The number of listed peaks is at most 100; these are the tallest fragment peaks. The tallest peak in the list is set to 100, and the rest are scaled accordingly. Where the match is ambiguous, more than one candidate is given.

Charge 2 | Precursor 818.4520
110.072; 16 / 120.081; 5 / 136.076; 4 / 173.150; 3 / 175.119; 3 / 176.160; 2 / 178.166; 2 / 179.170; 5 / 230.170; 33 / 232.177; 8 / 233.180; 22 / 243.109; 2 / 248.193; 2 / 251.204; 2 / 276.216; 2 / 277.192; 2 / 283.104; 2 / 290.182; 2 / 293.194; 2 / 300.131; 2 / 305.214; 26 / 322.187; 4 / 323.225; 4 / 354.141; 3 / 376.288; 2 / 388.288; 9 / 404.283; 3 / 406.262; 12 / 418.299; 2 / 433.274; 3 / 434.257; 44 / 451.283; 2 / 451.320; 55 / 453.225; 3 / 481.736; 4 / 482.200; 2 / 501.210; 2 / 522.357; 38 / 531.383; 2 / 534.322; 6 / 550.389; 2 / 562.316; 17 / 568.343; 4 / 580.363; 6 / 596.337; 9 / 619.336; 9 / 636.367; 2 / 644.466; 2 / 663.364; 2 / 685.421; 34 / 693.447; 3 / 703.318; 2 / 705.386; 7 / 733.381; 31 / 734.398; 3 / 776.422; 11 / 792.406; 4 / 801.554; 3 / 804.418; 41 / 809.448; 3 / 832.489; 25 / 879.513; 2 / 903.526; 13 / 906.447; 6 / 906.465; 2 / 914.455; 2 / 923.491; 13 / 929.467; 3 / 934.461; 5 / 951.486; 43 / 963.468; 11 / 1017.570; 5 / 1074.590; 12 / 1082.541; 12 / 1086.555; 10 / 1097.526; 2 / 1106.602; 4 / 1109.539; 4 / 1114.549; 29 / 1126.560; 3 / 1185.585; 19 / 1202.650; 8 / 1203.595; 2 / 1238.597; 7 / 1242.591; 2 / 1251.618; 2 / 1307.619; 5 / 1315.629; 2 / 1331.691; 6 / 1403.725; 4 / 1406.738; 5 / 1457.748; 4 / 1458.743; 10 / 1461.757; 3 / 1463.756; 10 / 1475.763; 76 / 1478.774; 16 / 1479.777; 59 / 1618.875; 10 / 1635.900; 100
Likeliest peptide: [+304.2071]-EQGNAFYAK[+304.2071] [high, 99%]
Formula: C62[13C]14H116N14[15N]4O21
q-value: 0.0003
Residues the ladder does not order: none
Explained peaks: 451.320 [y1 +K[+304.2071]], 522.357 [y2 +A], 685.421 [y3 +Y], 832.489 [y4 +F], 903.526 [y5 +A], 1017.570 [y6 +N], 1074.590 [y7 +G], 1202.650 [y8 +Q], 434.257 [b1 +[+304.2071]-E], 562.316 [b2 +Q], 619.336 [b3 +G], 733.381 [b4 +N], 804.418 [b5 +A], 951.486 [b6 +F], 1114.549 [b7 +Y], 1185.585 [b8 +A], 934.461 [b6-NH3], 1097.526 [b7-NH3], 406.262 [a1], 534.322 [a2], 705.386 [a4], 776.422 [a5], 923.491 [a6], 1086.555 [a7], 809.448 [parent-H2O++], 1635.900 [parent], 243.109 [internal-GNA], 300.131 [internal-QGN], 120.081 [immonium F], 136.076 [immonium Y], 305.214 [tag ion]

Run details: The specimen is from Python bivittatus. Sample conditions: material: heart ventricle tissue; mixed: pooled feeding timepoints (TMT multiplex). The sample was digested using trypsin. The mass spectrometer was Q Exactive HF-X. Charge deconvolution was applied to those fragments whose charge was readable.